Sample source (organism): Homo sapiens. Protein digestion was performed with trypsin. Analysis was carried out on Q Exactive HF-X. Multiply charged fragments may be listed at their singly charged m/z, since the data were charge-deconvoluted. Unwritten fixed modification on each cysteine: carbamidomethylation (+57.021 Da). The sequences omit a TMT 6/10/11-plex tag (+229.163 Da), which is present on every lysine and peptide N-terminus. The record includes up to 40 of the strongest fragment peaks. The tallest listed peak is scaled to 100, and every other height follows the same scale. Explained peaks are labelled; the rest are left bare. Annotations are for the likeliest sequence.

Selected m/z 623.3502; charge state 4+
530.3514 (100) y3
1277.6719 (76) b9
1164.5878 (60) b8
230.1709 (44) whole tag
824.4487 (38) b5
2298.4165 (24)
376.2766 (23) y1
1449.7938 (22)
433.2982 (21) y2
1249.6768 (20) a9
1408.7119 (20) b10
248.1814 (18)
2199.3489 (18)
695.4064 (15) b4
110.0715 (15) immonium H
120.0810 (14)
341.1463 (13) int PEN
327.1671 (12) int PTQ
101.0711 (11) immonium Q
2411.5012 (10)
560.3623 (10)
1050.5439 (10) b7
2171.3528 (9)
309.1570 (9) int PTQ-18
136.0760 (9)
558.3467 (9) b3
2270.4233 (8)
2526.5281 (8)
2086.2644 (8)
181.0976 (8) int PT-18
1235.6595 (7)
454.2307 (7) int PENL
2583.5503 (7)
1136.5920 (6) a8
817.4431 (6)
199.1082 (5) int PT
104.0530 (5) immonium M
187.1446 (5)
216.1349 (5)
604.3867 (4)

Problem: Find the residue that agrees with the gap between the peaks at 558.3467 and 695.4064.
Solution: The interval measures 137.0597 and matches histidine (H), residue mass 137.0589.

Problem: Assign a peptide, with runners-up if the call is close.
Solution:
  SQIHEPENLMPTQIIPGK: 0.99

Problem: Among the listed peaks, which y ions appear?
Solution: y1, y2 and y3.

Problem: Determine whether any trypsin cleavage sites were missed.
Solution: No.